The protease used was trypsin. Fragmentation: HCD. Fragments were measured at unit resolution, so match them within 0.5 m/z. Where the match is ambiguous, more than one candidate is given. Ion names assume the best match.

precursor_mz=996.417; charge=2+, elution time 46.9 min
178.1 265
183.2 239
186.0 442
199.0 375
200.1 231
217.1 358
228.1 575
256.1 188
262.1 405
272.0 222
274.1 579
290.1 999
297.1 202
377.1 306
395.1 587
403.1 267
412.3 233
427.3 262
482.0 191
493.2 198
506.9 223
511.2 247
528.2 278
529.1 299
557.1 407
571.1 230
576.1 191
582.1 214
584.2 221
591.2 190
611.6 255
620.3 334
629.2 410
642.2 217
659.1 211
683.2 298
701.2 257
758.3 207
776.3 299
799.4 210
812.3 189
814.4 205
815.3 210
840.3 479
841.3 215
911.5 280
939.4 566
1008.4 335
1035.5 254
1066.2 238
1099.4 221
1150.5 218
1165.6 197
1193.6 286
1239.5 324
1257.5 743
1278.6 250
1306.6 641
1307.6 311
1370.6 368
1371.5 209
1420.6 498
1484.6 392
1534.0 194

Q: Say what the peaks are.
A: 395.1 -> y3 +C[+57.0215]ES, 186.0 -> b2 +GQ, 557.1 -> b5 +M[+15.9949]SH, 840.3 -> b8 +PGE, 939.4 -> b9 +V, 1099.4 -> b10 +C[+57.0215], 1257.5 -> b12 +SA, 629.2 -> b12(2+), 1370.6 -> b13 +L, 1484.6 -> b14 +N, 799.4 -> b15(2+) +L, 217.1 -> y2-H2O, 377.1 -> y3-H2O, 403.1 -> b4-NH3, 1239.5 -> b12-H2O, 683.2 -> a7, 812.3 -> a8, 841.3 -> b8 iso1, 1371.5 -> b13 iso1

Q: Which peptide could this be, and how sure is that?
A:
  GQM[+15.9949]SHPGEVC[+57.0215]SALNLC[+57.0215]ES (95%)

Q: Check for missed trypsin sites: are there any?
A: No missed sites.

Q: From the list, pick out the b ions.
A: b2, b5, b8, b9, b10, b12, b13, b14 and b15.

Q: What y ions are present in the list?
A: y3.

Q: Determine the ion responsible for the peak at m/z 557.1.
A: The peak at m/z 557.1 is the ion b5, which here means the first 5 residues (GQMSH), charge 1+.